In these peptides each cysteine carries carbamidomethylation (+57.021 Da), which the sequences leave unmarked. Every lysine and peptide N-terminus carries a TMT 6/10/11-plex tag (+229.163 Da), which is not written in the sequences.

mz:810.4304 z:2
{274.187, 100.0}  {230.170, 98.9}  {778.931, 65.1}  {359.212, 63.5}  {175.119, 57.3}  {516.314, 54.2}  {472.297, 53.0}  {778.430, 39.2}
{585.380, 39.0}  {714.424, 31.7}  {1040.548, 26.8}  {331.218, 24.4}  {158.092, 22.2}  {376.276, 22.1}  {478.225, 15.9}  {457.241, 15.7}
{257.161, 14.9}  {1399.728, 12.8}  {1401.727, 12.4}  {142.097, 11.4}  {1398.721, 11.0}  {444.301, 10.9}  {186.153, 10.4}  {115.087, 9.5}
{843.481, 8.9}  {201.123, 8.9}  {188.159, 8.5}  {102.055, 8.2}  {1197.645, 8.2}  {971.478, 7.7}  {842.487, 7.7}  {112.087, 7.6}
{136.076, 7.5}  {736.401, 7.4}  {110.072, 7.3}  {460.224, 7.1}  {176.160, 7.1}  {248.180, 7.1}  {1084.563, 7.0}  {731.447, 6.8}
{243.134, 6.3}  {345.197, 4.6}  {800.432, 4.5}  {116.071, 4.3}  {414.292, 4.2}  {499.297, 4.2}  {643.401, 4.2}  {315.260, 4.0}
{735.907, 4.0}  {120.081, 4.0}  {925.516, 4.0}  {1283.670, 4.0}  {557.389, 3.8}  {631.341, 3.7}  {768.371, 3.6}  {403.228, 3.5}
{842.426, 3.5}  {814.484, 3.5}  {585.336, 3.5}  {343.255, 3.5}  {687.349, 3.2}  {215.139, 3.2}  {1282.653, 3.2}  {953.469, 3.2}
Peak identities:
- y1 +R, 175.119
- y2 +V, 274.187
- y3 +E, 403.228
- y4 +L, 516.314
- y5 +D, 631.341
- b1 +E, 359.212
- b2 +L, 472.297
- b3 +L, 585.380
- b4 +E, 714.424
- b5 +Q, 842.487
- y1-NH3, 158.092
- y2-NH3, 257.161
- y8-CH4SO, 971.478
- y9-CH4SO, 1084.563
- y10-CH4SO, 1197.645
- b6-CH4SO, 925.516
- b7-CH4SO, 1040.548
- a1, 331.218
- a2, 444.301
- a3, 557.389
- a5, 814.484
- parent-CH4SO++, 778.430
- internal LE-CO, 215.139
- internal LE, 243.134
- E immonium, 102.055
- R-NH3 immonium, 112.087
- whole tag, 230.170
- parent-CH4SO++ isotope, 778.931
Call: ELLEQM[Oxidation]DLEVR, 0.99
Modified residues: oxidation on M6
Molecular formula: C66[13C]4H119N16[15N]O24S
Backbone bonds with an ion: 10 of 10
Measured neutral mass: 1618.846 Da

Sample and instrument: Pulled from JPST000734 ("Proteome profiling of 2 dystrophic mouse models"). Origin (species): Mus musculus. Sample details: strain: C57BL/6 background; material: tibialis anterior muscle; health: mixed: healthy and Duchenne muscular dystrophy models; time: 80 weeks of age; multiplexed genotypes: wild type, mdx, mdx52 (3 mice each); fraction: IEF fraction 14. Proteins were digested with trypsin. Mass spectrometer: Q Exactive. Fragmentation method: HCD.